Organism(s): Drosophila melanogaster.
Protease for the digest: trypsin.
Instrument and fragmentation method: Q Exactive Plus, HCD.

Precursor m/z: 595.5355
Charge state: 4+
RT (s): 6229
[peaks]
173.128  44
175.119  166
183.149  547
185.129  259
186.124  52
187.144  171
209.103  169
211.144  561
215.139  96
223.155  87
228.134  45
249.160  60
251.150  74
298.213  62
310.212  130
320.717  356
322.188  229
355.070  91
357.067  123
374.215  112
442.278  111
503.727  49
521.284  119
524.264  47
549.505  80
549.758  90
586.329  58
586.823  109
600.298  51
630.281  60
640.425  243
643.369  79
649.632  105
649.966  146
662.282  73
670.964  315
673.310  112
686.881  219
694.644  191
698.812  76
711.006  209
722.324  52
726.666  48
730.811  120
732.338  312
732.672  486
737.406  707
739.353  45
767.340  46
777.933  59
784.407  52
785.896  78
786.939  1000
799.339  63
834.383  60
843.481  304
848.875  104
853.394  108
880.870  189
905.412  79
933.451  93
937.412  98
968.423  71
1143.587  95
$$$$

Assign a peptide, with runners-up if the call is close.
AILAHIYHHAM(ox)HDNW(diox)FQAR, probability 85%

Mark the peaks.
175.119 y(1) | 185.129 b(2) | 298.213 b(3) | 322.188 internal-LAH | 374.215 y(3) | 521.284 y(4) | 549.505 y(17)^4 | 549.758 y(17)^4 13C | 630.281 y(10)-CH4SO^2 | 662.282 y(10)^2 | 670.964 y(15)^3 | 694.644 y(16)^3 | 698.812 y(11)-CH4SO^2 | 722.324 y(5)-NH3 | 730.811 y(11)^2 | 732.338 y(17)^3 | 732.672 y(17)^3 13C | 739.353 y(5) | 767.340 y(12)-CH4SO^2 | 799.339 y(12)^2 | 848.875 y(13)-CH4SO^2 | 853.394 y(6) | 880.870 y(13)^2 | 905.412 y(14)-CH4SO^2 | 937.412 y(14)^2 | 968.423 y(7)